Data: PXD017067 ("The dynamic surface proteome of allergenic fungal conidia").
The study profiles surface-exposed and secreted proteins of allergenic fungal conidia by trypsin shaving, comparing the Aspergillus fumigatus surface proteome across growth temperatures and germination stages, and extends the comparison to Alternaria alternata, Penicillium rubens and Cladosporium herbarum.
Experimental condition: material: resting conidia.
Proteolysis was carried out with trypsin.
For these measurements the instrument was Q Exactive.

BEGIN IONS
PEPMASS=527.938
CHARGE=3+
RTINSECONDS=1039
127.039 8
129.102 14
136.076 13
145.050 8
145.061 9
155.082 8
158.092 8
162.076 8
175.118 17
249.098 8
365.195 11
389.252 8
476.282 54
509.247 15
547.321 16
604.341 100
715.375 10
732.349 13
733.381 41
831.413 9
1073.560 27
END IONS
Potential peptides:
1. GSVQHPGSVEGASTLR (very high, 99%)
Molecular formula: C65H108N22O24
Bond coverage: 8 of 15
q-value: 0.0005
Protein: Catalase B (catB, Q92405)
Location: 575-590
Precursor neutral mass: 1580.792 Da
Cleavage: one end was not made by the enzyme
Labelled peaks:
145.061	b2
155.082	internal-PG
158.092	y1-NH3
175.118	y1
365.195	internal-VQH
389.252	y3
476.282	y4
509.247	b5
547.321	y5
604.341	y6
715.375	y7-H2O
732.349	b8-H2O
733.381	y7
831.413	b9-H2O
1073.560	y11